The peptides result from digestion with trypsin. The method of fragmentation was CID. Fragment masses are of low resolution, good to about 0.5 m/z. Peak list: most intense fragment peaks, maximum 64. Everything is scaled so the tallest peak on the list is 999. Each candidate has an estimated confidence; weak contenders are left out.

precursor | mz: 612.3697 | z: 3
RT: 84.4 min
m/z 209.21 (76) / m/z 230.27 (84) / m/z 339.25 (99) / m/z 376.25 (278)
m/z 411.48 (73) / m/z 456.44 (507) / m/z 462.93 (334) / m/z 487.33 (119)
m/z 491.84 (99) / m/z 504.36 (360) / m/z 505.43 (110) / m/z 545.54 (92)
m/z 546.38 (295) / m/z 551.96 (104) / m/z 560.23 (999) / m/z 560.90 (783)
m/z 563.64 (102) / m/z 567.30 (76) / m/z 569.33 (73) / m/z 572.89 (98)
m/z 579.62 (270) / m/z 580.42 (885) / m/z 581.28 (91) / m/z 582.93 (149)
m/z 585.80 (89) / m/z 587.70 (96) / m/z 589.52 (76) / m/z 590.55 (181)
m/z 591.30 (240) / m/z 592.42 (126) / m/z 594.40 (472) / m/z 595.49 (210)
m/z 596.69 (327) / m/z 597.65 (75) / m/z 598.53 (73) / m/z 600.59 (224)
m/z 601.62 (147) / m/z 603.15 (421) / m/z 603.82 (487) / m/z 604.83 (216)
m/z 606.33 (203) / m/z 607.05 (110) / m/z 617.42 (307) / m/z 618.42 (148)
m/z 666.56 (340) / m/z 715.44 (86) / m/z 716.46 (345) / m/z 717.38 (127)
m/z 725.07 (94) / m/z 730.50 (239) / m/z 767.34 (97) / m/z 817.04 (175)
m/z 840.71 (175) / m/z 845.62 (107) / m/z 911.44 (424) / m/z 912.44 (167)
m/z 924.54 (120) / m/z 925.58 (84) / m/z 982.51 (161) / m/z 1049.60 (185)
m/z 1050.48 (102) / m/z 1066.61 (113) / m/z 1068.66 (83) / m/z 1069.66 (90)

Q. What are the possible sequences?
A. {"[TMT6plex]-RIEPADAHVLQK[TMT6plex]": 0.99}

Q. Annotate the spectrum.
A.
376.25	y1
456.44	b6(2+)
462.93	y6(2+)
487.33	y2-NH3 or b11(3+)
491.84	b7(2+)
504.36	y2
505.43	y2 isotope
560.23	b8(2+)
606.33	precursor-H2O(3+)
617.42	y3
618.42	y3 isotope
666.56	b10(2+)
716.46	y4
717.38	y4 isotope
730.50	b11(2+)
911.44	b6
912.44	b6 isotope
924.54	y6
925.58	y6 isotope
982.51	b7

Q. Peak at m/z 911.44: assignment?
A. m/z 911.44, ion b6, the first 6 residues (RIEPAD), charge 1+.

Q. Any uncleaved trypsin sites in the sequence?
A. 1 missed, following R1.

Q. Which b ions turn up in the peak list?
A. b6, b7, b8, b10 and b11.